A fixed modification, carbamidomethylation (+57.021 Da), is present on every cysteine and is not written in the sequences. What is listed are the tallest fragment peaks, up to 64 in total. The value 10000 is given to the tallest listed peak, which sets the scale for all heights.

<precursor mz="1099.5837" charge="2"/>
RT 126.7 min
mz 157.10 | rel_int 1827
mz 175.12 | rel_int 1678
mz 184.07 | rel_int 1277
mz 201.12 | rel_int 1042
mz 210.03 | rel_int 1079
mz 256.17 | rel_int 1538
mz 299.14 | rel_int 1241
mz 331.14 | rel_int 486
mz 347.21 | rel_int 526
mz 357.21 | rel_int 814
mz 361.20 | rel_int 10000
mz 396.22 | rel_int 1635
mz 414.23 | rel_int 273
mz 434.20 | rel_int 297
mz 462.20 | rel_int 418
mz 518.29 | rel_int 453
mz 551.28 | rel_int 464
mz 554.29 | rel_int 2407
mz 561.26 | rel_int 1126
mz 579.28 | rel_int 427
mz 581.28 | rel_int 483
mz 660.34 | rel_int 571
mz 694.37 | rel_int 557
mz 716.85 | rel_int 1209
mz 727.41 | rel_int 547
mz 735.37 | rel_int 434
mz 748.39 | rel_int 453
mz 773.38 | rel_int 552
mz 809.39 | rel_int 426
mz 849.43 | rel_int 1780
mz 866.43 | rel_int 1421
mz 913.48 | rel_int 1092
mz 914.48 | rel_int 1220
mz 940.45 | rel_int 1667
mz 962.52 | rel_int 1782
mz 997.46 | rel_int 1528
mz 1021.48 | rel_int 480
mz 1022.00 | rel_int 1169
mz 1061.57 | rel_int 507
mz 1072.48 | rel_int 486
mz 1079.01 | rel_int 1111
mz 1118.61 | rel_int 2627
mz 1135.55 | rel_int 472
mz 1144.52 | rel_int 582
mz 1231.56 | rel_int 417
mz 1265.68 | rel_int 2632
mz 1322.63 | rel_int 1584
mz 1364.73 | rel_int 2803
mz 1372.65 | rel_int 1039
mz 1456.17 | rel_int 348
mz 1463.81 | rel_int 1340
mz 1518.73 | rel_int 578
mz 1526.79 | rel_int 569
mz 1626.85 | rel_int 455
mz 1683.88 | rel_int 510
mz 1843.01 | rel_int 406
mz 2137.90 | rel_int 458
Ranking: {"[+43.0058]-IVTGTGYVVFGVITTENEKK": "probable, 90%"}
Formula: C99H160N24O32; Theoretical neutral mass: 2197.1630 Da; Explained intensity: 38%; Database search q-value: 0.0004; Source protein: Complement C3 (LOC106595495, A0A1S3QRL5); Residues: 278-297; Organism: Salmo salar; Precursor neutral mass: 2197.153 Da; Residues whose order the peaks leave open: T15-E16, N17-K20
Peak assignments:
1364.73	y12
1265.68	y11
1118.61	y10
554.29	b6-H2O
157.10	b1
962.52	y8
849.43	y7
396.22	b4-H2O
256.17	b2
1463.81	y13
357.21	b3
1683.88	y15
1061.57	y9
551.28	y10-NH3++
1626.85	y14
518.29	y4
748.39	y6
735.37	b7
414.23	b4

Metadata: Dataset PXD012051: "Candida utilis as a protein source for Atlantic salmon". Organism(s): Salmo salar. Experimental condition: material: blood plasma. Peptides were produced with trypsin as the protease. What were the spectra measured on? Q Exactive.